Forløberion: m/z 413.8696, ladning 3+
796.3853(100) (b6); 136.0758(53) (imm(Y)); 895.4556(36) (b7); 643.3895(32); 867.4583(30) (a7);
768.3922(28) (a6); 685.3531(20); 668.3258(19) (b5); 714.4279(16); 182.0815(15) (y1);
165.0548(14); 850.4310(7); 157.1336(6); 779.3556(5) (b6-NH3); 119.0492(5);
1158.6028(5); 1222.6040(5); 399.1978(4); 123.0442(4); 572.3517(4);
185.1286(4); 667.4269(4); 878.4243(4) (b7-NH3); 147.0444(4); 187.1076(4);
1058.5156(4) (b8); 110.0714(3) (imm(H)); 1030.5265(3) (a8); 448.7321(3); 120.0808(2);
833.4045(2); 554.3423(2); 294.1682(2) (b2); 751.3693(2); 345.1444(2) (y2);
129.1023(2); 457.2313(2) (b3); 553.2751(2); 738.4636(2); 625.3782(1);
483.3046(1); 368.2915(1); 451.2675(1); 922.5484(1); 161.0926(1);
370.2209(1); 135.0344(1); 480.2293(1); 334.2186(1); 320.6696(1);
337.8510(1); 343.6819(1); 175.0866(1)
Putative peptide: HRYPNQVYY
Assignment confidence: 0.99
Alternatives: none found
Explained intensity: 64%
Backbone bonds with an ion: 6 of 8
Organism: Homo sapiens
Residues the ladder does not order: H1-R2, P4-N5

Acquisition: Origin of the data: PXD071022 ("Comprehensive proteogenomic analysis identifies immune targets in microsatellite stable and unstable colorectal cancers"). The sample was obtained from Homo sapiens. The sample: material: primary tumor tissue (colon); clinical group: colorectal adenocarcinoma; extract: HLA class I peptides (W6/32 immunoprecipitation). Protease treatment was omitted before the peptides were measured. Mass spectrometer: Orbitrap Ascend.